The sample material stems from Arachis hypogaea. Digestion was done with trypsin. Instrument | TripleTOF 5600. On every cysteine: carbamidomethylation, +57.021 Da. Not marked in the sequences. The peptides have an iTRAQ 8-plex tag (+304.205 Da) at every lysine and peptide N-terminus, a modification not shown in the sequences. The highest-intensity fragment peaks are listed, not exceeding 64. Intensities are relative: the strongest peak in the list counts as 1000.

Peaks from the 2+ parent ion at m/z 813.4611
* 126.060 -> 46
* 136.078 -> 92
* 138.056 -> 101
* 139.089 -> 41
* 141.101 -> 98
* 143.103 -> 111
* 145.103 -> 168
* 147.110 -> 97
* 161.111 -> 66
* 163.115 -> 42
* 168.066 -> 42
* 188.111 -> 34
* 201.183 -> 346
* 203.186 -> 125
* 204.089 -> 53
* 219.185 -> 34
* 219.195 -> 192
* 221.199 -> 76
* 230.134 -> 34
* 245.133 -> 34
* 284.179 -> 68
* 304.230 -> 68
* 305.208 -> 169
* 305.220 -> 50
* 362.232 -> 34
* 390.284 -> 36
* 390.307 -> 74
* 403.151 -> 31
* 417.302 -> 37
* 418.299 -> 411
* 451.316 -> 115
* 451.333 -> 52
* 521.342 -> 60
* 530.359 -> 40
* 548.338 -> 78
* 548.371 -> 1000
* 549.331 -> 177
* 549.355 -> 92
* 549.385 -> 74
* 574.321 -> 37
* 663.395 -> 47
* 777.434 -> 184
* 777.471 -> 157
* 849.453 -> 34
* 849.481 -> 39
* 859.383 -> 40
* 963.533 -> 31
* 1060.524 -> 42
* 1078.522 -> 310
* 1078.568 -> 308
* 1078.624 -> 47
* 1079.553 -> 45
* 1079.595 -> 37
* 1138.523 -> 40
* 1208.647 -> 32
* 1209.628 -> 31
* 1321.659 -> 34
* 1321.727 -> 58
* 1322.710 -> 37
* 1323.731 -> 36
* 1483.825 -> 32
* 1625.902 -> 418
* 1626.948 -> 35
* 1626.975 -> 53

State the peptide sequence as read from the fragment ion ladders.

Charge 2+ and m/z 813.4611 put the neutral mass of the precursor at 1624.908 Da.

y series, read from the C-terminus, beginning at water plus a proton (19.018):
y1 451.316: +432.298 = K(+304.21)
y2 548.371: +97.055 = P
y3 663.395: +115.024 = D
y4 849.481: +186.086 = W
y? 1208.647: +359.166 = unidentified residues
Step from the final y ion to the whole peptide (MH+): 417.27 = L/I with the terminal +304.21

Start at 1.007 (a proton) and follow the b series from the N-terminus:
b1 418.299: +417.292 = L/I with the terminal +304.21
b2 549.331: +131.032 = M
b4 777.434: +228.103 = tentatively D + L/I, or E + V, or M + P, or N + N, order unknown

Putting the steps together: LM<228.103>WDPK. This is not a full sequence. L is written for L/I.

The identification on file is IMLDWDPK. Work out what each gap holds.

The gap of 228.103 is LD, calculated 228.111.
Calculated mass 1624.911 Da; observed 1624.908 Da.

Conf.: secure
Assigned peaks: 390.307 = a(1), 418.299 = b(1), 451.316 = y(1), 521.342 = a(2), 530.359 = y(2)-H2O, 548.371 = y(2), 549.331 = b(2), 663.395 = y(3), 777.434 = b(4), 849.481 = y(4), 963.533 = b(5), 1060.524 = b(6)-H2O, 1078.568 = b(6), 1208.647 = y(7)